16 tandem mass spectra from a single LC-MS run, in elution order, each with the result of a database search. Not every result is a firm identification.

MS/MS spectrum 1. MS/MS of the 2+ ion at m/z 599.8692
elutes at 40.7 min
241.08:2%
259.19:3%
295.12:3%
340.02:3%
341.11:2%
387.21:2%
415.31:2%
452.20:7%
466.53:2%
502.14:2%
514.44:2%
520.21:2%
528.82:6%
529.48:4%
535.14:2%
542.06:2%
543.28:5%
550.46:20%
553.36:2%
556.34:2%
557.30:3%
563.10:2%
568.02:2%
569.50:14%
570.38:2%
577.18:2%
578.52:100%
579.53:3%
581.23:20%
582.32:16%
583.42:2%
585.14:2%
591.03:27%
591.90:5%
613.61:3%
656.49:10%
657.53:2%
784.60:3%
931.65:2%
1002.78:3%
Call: VPAFKPGK(carb)ALK [60%]; VPAFKPGKALK(carb) [25%]
The peaks do not settle the modification site.
Source protein: DNA-binding protein HU 1 (hbs, P08821) | Protein positions: 76-86
Peaks accounted for for the first candidate: 387.21 a4; 415.31 b4; 543.28 b5; 550.46 y10(2+); 591.03 precursor-18(2+); 656.49 y6; 657.53 y6 iso1; 784.60 y7; 931.65 y8; 1002.78 y9

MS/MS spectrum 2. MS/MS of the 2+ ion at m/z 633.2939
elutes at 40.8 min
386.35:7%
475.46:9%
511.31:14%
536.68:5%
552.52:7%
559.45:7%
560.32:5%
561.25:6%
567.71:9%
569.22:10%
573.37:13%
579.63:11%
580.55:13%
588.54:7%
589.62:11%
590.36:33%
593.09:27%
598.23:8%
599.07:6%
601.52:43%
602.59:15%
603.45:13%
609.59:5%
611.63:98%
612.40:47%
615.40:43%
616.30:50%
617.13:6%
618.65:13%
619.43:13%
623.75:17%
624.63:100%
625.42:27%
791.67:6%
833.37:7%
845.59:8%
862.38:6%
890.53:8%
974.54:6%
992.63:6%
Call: none found

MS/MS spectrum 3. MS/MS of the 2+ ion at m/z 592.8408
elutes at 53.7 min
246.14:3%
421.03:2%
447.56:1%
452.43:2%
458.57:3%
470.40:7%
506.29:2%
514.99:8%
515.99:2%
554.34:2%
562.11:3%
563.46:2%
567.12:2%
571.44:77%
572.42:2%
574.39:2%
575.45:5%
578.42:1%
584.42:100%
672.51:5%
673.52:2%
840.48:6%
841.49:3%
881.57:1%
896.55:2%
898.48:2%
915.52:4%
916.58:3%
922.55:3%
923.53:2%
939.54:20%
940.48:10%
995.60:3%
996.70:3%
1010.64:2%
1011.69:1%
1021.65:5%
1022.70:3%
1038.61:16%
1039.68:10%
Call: (carb)-LINERGNVVK [90%]
Source protein: Protein AroA(G) (aroA, P39912) | Protein positions: 23-32
Peaks accounted for: 246.14 y2; 458.57 y8(2+); 470.40 b8(2+); 514.99 y9(2+); 672.51 y6; 673.52 y6 iso1; 840.48 b7; 841.49 b7 iso1; 915.52 y8; 916.58 y8 iso1; 922.55 b8-17; 939.54 b8; 940.48 b8 iso1; 1021.65 b9-17; 1022.70 b9-17 iso1; 1038.61 b9; 1039.68 b9 iso1

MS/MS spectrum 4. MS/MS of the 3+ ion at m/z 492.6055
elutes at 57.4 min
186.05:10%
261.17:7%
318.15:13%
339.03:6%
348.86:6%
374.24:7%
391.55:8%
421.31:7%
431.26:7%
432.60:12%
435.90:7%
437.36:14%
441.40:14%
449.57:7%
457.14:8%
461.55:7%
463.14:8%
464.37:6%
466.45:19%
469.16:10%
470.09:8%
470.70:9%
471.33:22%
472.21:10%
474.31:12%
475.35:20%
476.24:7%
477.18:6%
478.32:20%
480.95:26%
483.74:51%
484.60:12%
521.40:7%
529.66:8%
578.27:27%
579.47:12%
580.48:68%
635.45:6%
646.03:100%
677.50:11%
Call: (cam)-ANMTKPVVGFIGGK [30%]; ANM(cam)TKPVVGFIGGK [25%]; ANMTK(cam)PVVGFIGGK [15%]
The peaks do not settle the modification site.
Peaks accounted for for the first candidate: 437.36 y9(2+); 475.35 b4; 476.24 b4 iso1; 478.32 b9(2+); 521.40 y5; 578.27 y6; 579.47 y6 iso1; 677.50 y7

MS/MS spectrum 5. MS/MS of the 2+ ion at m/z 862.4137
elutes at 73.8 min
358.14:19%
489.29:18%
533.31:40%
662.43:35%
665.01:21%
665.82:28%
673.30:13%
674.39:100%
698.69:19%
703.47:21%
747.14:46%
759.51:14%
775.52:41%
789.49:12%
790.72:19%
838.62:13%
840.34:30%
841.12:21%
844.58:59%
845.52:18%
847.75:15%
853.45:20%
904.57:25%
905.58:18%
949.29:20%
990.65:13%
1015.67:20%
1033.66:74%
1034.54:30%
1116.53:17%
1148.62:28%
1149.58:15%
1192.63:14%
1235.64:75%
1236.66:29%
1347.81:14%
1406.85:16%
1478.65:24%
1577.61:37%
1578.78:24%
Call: (cam)-SSSGLSDEEIERMVK [90%]
Source protein: Chaperone protein DnaK (dnaK, P17820) | Protein positions: 473-487
Peaks accounted for: 358.14 b4-18; 489.29 b5; 533.31 y4; 662.43 y5; 673.30 b7-18; 674.39 b12(2+); 703.47 y12(2+); 747.14 y13(2+); 775.52 y6; 789.49 b14(2+); 790.72 y14(2+); 853.45 precursor-18(2+); 904.57 y7; 905.58 y7 iso1; 949.29 b9; 1015.67 y8-18; 1033.66 y8; 1034.54 y8 iso1; 1148.62 y9; 1149.58 y9 iso1; 1235.64 y10; 1236.66 y10 iso1; 1478.65 b13; 1577.61 b14; 1578.78 b14 iso1

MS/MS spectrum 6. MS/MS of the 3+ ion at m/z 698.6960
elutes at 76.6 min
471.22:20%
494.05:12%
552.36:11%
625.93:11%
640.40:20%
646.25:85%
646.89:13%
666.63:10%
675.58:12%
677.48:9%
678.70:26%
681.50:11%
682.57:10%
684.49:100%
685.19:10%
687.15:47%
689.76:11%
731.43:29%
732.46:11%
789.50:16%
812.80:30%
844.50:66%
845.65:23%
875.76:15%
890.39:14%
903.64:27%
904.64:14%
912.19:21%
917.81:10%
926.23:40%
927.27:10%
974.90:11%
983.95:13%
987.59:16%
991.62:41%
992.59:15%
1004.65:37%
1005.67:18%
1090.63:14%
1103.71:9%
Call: (carb)-DRGVPYLFVTNNSSRTPK [80%]
Peaks accounted for: 471.22 b4; 552.36 y10(2+); 625.93 y11(2+); 646.25 y17(3+); 675.58 y6; 731.43 b6; 732.46 b6 iso1; 789.50 y7; 812.80 y14(2+); 844.50 b7; 845.65 b7 iso1; 875.76 b15(2+); 890.39 y16(2+); 903.64 y8; 904.64 y8 iso1; 926.23 b16(2+); 974.90 b17(2+); 987.59 y9-17; 991.62 b8; 992.59 b8 iso1; 1004.65 y9; 1005.67 y9 iso1; 1090.63 b9; 1103.71 y10

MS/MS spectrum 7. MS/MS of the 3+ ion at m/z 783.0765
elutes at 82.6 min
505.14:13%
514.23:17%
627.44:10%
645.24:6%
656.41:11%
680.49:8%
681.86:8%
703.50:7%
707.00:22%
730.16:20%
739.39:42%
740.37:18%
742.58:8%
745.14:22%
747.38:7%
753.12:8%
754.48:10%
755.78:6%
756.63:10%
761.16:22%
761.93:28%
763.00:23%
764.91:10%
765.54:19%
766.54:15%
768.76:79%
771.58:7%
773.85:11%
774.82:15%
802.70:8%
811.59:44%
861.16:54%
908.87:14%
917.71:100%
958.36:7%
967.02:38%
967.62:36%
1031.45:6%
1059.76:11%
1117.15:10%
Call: (carb)-ADGQVLVYHDIIGHGVERTPK [35%]
Peaks accounted for: 514.23 b5; 627.44 b6; 645.24 y17(3+); 707.00 y19(3+); 730.16 y13(2+); 811.59 y14(2+); 861.16 y15(2+); 917.71 y16(2+); 967.02 y17(2+); 1031.45 y18(2+); 1059.76 y19(2+); 1117.15 y20(2+)

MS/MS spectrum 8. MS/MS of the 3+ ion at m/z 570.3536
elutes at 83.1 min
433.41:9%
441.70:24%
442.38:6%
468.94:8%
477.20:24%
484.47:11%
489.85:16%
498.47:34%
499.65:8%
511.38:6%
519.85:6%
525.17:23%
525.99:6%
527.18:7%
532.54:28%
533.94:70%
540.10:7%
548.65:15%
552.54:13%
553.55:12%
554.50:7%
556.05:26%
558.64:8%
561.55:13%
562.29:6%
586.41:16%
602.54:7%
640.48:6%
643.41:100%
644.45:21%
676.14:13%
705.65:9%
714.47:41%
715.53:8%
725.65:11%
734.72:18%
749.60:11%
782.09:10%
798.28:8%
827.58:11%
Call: LQERLAK(carb)LAGGVAVIK [60%]; (carb)-LQERLAKLAGGVAVIK [20%]
The peaks do not settle the modification site.
Source protein: Chaperonin GroEL (groEL, P28598) | Protein positions: 363-378
Peaks accounted for for the first candidate: 498.47 b8(2+); 511.38 y5-18; 533.94 b9(2+); 562.29 b10(2+); 586.41 y6; 643.41 y7; 644.45 y7 iso1; 676.14 b13(2+); 714.47 y8; 715.53 y8 iso1; 725.65 b14(2+) or y14-18(2+); 734.72 y14(2+); 782.09 b15(2+); 827.58 y9

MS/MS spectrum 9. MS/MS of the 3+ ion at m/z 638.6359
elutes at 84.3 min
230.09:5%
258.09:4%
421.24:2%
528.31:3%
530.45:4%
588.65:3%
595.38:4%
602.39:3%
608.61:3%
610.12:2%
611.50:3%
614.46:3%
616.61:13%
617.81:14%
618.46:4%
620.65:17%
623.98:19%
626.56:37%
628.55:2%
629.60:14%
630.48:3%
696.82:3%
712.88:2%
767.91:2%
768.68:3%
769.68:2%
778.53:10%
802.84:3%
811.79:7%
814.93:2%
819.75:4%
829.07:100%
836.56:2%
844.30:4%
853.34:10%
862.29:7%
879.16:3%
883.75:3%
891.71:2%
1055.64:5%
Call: (cam)-TVTYAHEPFTDFTEAK [35%]
Peaks accounted for: 258.09 b2; 528.31 y9(2+); 595.38 y5; 696.82 y12(2+); 778.53 y13(2+); 829.07 y14(2+); 1055.64 y9

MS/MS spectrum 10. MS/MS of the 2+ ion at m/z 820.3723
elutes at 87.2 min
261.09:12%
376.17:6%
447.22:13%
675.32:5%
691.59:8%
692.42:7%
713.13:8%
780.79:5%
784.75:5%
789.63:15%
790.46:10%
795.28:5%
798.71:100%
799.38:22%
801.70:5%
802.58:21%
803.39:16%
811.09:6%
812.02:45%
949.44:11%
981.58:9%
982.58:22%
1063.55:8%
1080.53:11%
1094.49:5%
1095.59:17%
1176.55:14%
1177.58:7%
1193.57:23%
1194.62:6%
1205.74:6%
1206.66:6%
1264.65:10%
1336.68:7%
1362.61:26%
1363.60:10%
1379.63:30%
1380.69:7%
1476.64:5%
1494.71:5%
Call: (carb)-TRDEFEQMIADNK [85%]
Source protein: Guanylate kinase (gmk, O34328) | Protein positions: 58-70
Peaks accounted for: 261.09 y2; 376.17 y3; 447.22 y4; 675.32 b5-17; 691.59 y6; 949.44 b7; 1063.55 b8-17; 1080.53 b8; 1095.59 y9; 1176.55 b9-17; 1177.58 b9-17 iso1; 1193.57 b9; 1194.62 b9 iso1; 1206.66 y10-18; 1264.65 b10; 1362.61 b11-17; 1363.60 b11-17 iso1; 1379.63 b11; 1380.69 b11 iso1; 1476.64 b12-17

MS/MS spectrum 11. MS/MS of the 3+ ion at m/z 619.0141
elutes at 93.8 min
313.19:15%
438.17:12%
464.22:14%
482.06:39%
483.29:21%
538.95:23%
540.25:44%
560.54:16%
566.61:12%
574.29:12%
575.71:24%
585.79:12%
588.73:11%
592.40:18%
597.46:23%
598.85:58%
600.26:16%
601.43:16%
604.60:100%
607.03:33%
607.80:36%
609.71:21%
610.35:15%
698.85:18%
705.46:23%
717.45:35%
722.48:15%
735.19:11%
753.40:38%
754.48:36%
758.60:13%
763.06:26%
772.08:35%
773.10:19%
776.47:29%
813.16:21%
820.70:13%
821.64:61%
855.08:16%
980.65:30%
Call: (carb)-GIVVREPSVVALQTDTK [85%]
Source protein: Cell shape-determining protein MreB (mreB, Q01465) | Protein positions: 26-42
Peaks accounted for: 313.19 b3; 464.22 y4; 482.06 y13(3+) or b9-18(2+); 540.25 b10(2+); 574.29 y5-18; 592.40 y5; 705.46 y6; 722.48 y13(2+); 772.08 y14(2+); 776.47 y7; 821.64 y15(2+); 855.08 b16(2+); 980.65 b9

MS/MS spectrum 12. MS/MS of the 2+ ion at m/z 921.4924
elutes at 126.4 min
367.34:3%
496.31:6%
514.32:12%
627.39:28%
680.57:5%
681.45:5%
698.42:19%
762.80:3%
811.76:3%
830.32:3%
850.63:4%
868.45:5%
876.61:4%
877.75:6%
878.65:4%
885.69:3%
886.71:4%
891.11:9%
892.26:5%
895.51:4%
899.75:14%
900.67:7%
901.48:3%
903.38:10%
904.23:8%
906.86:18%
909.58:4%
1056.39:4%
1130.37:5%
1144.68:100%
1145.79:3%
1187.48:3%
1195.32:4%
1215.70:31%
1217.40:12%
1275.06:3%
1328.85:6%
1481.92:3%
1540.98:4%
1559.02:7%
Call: (cam)-IITELAPEDDDLVLTK [35%]
Peaks accounted for: 367.34 b3-18; 496.31 b4-18; 514.32 b4; 627.39 b5; 680.57 b6-18; 681.45 b6-17; 698.42 b6; 1144.68 y10; 1145.79 y10 iso1; 1215.70 y11; 1328.85 y12; 1481.92 b13; 1540.98 y14-18; 1559.02 y14

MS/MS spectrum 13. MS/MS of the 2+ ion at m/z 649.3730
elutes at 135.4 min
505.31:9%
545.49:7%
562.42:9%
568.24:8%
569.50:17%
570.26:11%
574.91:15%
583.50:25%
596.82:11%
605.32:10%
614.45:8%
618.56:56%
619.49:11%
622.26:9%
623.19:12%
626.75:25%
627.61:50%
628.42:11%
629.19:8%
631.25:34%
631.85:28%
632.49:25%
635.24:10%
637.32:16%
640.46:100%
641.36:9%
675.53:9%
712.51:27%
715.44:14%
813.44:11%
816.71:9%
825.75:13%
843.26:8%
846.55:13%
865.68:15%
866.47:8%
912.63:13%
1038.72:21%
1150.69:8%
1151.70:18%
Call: (carb)-VDQSLEPLLLK [80%]
Peaks accounted for: 583.50 y5; 640.46 precursor-18(2+); 712.51 y6; 715.44 b6; 825.75 y7; 912.63 y8; 1038.72 b9; 1151.70 b10

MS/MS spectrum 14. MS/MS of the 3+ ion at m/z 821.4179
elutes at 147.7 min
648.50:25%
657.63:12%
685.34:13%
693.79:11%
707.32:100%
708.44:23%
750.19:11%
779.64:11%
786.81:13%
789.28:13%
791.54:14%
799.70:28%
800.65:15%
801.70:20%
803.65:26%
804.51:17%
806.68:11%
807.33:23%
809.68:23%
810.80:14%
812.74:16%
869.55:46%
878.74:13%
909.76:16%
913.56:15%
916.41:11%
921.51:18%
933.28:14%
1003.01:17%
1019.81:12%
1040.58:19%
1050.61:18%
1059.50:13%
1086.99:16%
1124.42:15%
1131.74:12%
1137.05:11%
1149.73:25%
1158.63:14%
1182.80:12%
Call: (carb)-AKDDVIEVEGTIVETLPNAMFK [25%]
Peaks accounted for: 657.63 b12(2+); 685.34 b6; 707.32 y6; 708.44 y6 iso1; 869.55 b16-18(2+); 878.74 b16(2+); 913.56 b8; 921.51 y8; 1019.81 b19(2+); 1050.61 y9; 1149.73 y10; 1158.63 b21(2+)

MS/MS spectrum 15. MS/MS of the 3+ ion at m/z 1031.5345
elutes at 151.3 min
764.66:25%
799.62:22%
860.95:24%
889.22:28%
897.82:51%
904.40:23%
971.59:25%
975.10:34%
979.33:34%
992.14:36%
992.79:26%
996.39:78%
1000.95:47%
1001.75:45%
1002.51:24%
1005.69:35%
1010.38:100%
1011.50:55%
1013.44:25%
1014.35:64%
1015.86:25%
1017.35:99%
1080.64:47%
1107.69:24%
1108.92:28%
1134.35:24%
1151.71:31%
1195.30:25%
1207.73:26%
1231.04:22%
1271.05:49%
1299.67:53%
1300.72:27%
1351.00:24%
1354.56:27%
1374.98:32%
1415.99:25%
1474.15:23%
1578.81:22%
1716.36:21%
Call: (carb)-RYASALFDIANESAQLNQVEEELIVVK [35%]
Peaks accounted for: 897.82 b16(2+); 971.59 y17(2+); 1080.64 b9; 1151.71 b10; 1299.67 y11; 1300.72 y11 iso1; 1374.98 b24(2+); 1474.15 b26(2+)

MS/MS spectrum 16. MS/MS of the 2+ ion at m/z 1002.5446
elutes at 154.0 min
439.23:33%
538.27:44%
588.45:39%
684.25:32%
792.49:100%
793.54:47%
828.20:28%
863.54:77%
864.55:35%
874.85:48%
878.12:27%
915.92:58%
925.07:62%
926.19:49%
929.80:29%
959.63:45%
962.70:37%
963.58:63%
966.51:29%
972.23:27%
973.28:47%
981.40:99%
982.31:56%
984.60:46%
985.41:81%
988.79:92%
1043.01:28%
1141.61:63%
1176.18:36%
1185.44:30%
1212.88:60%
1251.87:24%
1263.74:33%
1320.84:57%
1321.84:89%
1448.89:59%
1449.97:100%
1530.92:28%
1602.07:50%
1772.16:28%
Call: (carb)-LVNSVGAGDSVVAGFLAGISK [35%]
Peaks accounted for: 439.23 b4-18; 588.45 y6; 792.49 y8; 793.54 y8 iso1; 863.54 y9; 864.55 y9 iso1; 962.70 y10; 1141.61 b12; 1251.87 b14-18; 1263.74 y13; 1320.84 y14; 1448.89 y16; 1530.92 y17-17

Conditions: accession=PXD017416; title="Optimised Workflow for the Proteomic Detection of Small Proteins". Derived from Bacillus subtilis subsp. subtilis str. 168. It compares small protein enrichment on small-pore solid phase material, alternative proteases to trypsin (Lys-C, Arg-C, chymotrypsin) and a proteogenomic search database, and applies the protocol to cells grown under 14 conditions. Sample details: strain: 168 trp+; material: cells; extract: Lys-C digest; method: LTQ Orbitrap Elite, CID. For digestion, trypsin was used. Fragment ions were generated by CID. Fragments were measured at unit resolution, so match them within 0.5 m/z.